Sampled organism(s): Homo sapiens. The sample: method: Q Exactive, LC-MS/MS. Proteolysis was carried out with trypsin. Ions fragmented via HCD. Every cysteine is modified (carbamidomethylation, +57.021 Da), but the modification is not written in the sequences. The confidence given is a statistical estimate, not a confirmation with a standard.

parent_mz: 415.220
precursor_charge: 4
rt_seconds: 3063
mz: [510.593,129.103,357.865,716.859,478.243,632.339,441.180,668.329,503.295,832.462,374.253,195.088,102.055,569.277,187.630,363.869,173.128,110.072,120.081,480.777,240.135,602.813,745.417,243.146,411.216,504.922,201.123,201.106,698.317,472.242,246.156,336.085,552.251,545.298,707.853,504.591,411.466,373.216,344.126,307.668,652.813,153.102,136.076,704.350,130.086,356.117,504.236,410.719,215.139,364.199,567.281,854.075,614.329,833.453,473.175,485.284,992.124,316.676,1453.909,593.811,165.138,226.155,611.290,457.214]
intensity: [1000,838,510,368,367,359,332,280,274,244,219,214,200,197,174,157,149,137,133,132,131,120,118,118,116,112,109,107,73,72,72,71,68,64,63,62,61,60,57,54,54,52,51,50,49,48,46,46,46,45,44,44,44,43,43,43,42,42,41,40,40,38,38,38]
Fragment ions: 374.253 is y3 | 187.630 is y3 2+ | 503.295 is y4 | 632.339 is y5 | 316.676 is y5 2+ | 745.417 is y6 | 373.216 is y6 2+ | 832.462 is y7 | 480.777 is y8 2+ | 545.298 is y9 2+ | 363.869 is y9 3+ | 602.813 is y10 2+ | 668.329 is y11 2+ | 716.859 is y12 2+ | 478.243 is y12 3+ | 510.593 is y13 3+ | 226.155 is b2 | 569.277 is b5 | 698.317 is b6 | 504.591 is b13 3+ | 129.103 is y1-H2O | 130.086 is y1-NH3 | 485.284 is y4-H2O | 243.146 is y4-H2O 2+ | 614.329 is y5-H2O | 307.668 is y5-H2O 2+ | 593.811 is y10-H2O 2+ | 707.853 is y12-H2O 2+ | 153.102 is b3-H2O 2+ | 552.251 is b5-NH3 | 410.719 is parent-H2O 4+ | 173.128 is int SL-CO | 201.123 is int SL | 344.126 is int PMD | 441.180 is int PPMD | 473.175 is int PMDE | 102.055 is Imm-E | 504.922 is b13 3+ isotope
Hits:
1. KPPMDEKSLEEARK [confident, 99%]
Molecular formula: C70H120N20O24S
Share of listed intensity explained: 75%
Neutral mass: 1656.851 Da
Order not shown by the fragments: A12-R13